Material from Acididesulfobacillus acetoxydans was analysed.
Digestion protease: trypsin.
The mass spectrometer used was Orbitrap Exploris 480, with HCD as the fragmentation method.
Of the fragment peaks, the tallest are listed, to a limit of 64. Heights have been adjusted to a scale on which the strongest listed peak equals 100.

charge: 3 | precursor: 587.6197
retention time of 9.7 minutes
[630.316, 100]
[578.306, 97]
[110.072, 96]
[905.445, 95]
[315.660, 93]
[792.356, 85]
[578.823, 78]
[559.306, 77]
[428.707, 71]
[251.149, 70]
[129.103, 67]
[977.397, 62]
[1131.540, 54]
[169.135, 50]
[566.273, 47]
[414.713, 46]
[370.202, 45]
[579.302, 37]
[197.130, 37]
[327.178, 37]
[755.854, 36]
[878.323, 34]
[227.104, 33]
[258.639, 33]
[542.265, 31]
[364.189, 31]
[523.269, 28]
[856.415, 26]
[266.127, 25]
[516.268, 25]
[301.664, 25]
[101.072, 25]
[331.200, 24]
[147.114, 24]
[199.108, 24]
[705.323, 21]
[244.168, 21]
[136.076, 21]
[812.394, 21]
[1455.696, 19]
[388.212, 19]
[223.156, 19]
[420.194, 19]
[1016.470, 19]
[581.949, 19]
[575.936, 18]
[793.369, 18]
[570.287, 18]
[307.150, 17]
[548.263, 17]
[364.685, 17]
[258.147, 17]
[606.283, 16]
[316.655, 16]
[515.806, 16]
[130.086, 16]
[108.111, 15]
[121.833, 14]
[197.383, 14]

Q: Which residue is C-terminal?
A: Lysine, symbol K.

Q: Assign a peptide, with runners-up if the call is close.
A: HLHQNPELSYHEEK 99%

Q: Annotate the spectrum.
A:
| m/z | ion |
|---|---|
| 147.114 | y1+ |
| 542.265 | y4+ |
| 705.323 | y5+ |
| 792.356 | y6+ |
| 905.445 | y7+ |
| 1131.540 | y9+ |
| 566.273 | y9++ |
| 755.854 | y12++ |
| 812.394 | y13++ |
| 251.149 | b2+ |
| 388.212 | b3+ |
| 516.268 | b4+ |
| 258.639 | b4++ |
| 630.316 | b5+ |
| 315.660 | b5++ |
| 364.189 | b6++ |
| 856.415 | b7+ |
| 428.707 | b7++ |
| 129.103 | y1-H2O+ |
| 130.086 | y1-NH3+ |
| 258.147 | y2-H2O+ |
| 1016.470 | y8-H2O+ |
| 370.202 | b3-H2O+ |
| 307.150 | b5-NH3++ |
| 420.194 | b7-NH3++ |
| 223.156 | a2+ |
| 581.949 | p-NH3+++ |
| 199.108 | internal PE-CO |
| 227.104 | internal PE |
| 266.127 | internal HQ |
| 101.072 | imm(Q) |
| 110.072 | imm(H) |
| 136.076 | imm(Y) |

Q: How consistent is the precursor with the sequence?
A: Using the theoretical m/z of 587.6165, one obtains an error of +5.4 ppm.